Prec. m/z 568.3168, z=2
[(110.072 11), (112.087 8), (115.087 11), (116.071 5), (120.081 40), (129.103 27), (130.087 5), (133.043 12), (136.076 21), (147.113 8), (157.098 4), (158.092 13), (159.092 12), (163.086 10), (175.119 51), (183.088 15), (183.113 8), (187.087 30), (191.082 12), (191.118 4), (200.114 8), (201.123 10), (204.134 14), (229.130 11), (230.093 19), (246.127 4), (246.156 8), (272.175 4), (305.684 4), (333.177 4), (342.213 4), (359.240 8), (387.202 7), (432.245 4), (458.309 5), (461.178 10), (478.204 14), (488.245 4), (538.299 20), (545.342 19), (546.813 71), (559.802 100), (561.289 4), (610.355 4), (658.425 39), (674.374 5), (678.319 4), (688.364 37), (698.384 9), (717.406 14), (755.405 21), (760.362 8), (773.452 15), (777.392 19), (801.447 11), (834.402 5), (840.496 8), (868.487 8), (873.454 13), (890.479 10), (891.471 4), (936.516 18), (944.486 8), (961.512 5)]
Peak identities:
y1 175.119
y2 246.156
y3 359.240
y4 458.309
y5 545.342
y6 658.425
y7 773.452
y8 936.516
b1 200.114
b3 478.204
b5 678.319
b6 777.392
b7 890.479
b8 961.512
y1-NH3 158.092
y2-NH3 229.130
y3-NH3 342.213
b3-NH3 461.178
b6-NH3 760.362
b7-NH3 873.454
b8-NH3 944.486
prec-NH3²⁺ 559.802
int(LS-H2O) 183.113
int(LS) 201.123
Imm-R-NH3 112.087
Imm-Y 136.076
Putative peptide: [Carbamyl]-RYDLSVLAR
Assignment confidence: 0.90
Lower-ranked matches: -
Modifications: carbamylation on the N-terminus
Mass error: +4.0 ppm
Intensity explained: 47%
Backbone bonds with an ion: 8 of 8
Protein: Cation-independent mannose-6-phosphate receptor (Igf2r, Q07113)
Taxon: Mus musculus
Measured neutral mass: 1134.619 Da
Order taken from the database: none

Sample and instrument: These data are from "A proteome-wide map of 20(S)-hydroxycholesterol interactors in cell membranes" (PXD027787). This sample is of Mus musculus origin. Sample conditions: strain: NIH3T3; material: cell lysate; extract: biotinylated 20(S)-hydroxycholesterol probe pulldown. Enzyme: trypsin. Fragmented using HCD.